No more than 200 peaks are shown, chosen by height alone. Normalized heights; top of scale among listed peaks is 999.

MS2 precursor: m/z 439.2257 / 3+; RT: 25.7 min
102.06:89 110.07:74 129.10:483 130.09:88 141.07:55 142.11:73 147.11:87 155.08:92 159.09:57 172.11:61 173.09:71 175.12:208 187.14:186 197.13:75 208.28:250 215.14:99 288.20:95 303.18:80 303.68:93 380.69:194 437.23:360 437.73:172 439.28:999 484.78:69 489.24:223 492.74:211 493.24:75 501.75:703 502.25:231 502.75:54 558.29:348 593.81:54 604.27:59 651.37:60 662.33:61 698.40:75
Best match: EAIELRDGEAGR (99%)
Mods: none | Calculated mass: 1314.6528 Da | Error: +1.9 ppm | Share of listed intensity explained: 49% | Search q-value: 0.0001 | Protein match: Enolase (eno, A0AA88Z326) | Precursor neutral mass: 1314.655 Da | Stretches of unproven order: G8-E9, A10-G11
Fragment annotation: 175.12 [y1], 303.18 [y3], 489.24 [y5], 604.27 [y6], 380.69 [y7^2], 437.23 [y8^2], 501.75 [y9^2], 558.29 [y10^2], 593.81 [y11^2], 492.74 [y9-H2O^2], 102.06 [a1], 173.09 [a2], 437.73 [y8^2 iso1], 493.24 [y9-H2O^2 iso1], 502.25 [y9^2 iso1]

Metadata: organism=Burkholderia sp. H5.7(2011). The sample: strain: SRS-46; genome: SAMN08567954; material: cells; treatment: untreated (no uranium); dose: 0 µM uranium; time: 1 day; medium: 4 M medium with 0.04% yeast extract. Proteins were cut into peptides with trypsin. The mass spectrometer was Q Exactive.